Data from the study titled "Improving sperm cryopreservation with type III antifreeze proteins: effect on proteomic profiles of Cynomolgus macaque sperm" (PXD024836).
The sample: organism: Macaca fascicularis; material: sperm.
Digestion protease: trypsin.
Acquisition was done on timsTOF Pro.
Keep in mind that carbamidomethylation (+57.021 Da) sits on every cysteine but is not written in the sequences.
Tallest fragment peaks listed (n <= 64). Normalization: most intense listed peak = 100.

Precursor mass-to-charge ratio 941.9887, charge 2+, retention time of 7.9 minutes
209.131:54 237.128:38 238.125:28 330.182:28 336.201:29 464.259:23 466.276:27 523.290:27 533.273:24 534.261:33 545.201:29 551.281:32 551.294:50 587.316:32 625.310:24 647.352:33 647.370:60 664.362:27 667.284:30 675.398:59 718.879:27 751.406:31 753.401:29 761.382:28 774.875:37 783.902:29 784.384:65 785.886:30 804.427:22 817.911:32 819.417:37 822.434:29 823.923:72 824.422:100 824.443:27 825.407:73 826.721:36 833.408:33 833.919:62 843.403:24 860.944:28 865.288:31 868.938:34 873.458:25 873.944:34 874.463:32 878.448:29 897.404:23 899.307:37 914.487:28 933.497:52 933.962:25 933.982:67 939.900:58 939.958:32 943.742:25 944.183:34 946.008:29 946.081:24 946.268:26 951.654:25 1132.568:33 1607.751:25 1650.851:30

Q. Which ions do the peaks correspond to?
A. 675.398 (y6), 1132.568 (y10), 823.923 (y15(2+)), 873.458 (y16(2+) +V), 336.201 (b3 +HVV), 464.259 (b4 +Q), 551.294 (b5 +S), 664.362 (b6 +I), 751.406 (b7 +S), 822.434 (b8 +A), 783.902 (b14(2+)), 833.408 (b15(2+) +V), 868.938 (b16(2+) +A), 914.487 (y8-18), 533.273 (b5-18), 534.261 (b5-17), 647.352 (b6-17), 804.427 (b8-18), 774.875 (b14-18(2+)), 824.422 (b15-18(2+)), 933.497 (p-17(2+))

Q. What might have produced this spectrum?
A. HVVQSISAEQEKETVAK
Estimated probability: 99%

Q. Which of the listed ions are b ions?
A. b3, b4, b5, b6, b7, b8, b14, b15 and b16.

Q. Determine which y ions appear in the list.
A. y6, y10, y15 and y16.

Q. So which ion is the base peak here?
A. m/z 824.422, ion b15-18(2+), the first 15 residues (HVVQSISAEQEKETV), charge 2+ after loss of water.